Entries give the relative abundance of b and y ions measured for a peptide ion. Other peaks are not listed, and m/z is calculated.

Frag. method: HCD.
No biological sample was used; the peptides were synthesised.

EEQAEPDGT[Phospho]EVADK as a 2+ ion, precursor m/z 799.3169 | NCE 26
147.113 10 y1
259.092 20 b2
262.140 30 y2
333.177 60 y3
387.151 100 b3
432.245 30 y4
458.188 120 b4
506.205 60 y9++
561.288 20 y5
587.231 190 b5
670.274 50 y12++
742.302 20 y6
1011.403 999 y9
1140.446 70 y10
1211.483 120 y11

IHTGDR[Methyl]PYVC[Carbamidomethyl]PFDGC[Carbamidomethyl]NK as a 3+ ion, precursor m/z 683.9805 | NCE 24
251.150 270 b2
352.198 40 b3
419.182 30 y7++
478.208 70 y4
499.197 30 y8++
527.277 30 b9++
607.293 70 b10++
763.848 20 y12++
786.867 30 b13++
837.356 70 y7
849.872 170 y14++
900.396 999 y15++
968.925 10 y16++
997.387 20 y8

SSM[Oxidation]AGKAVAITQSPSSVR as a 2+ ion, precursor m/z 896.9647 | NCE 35
175.071 20 b2
175.119 110 y1
274.187 20 y2
322.107 140 b3
361.219 30 y3
393.144 80 b4
448.251 10 y4
450.165 80 b5
545.304 190 y5
578.260 50 b6
632.336 190 y6
649.297 140 b7
672.386 50 y13++
700.896 10 y14++
736.415 20 y15++
748.366 80 b8
760.395 160 y7
819.403 20 b9
853.449 30 y17++
861.442 549 y8
932.487 20 b10
974.527 440 y9
1045.564 999 y10
1144.632 769 y11
1215.669 969 y12
1343.764 140 y13
1400.786 190 y14
1471.823 80 y15

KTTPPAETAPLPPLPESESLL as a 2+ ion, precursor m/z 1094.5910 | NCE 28
230.150 20 b2
245.186 30 y2
331.198 70 b3
332.218 10 y3
596.340 20 b6
602.832 40 b12++
651.359 50 b13++
707.901 50 b14++
725.383 50 b7
774.388 480 y7
820.948 30 b16++
826.430 70 b8
864.464 20 b17++
887.472 20 y8
897.468 280 b9
928.986 30 b18++
972.502 70 b19++
984.525 60 y9
994.520 20 b10
1029.044 50 b20++
1081.578 989 y10
1107.604 999 b11
1204.657 50 b12
1291.714 60 y12
1362.751 20 y13
1414.794 280 b14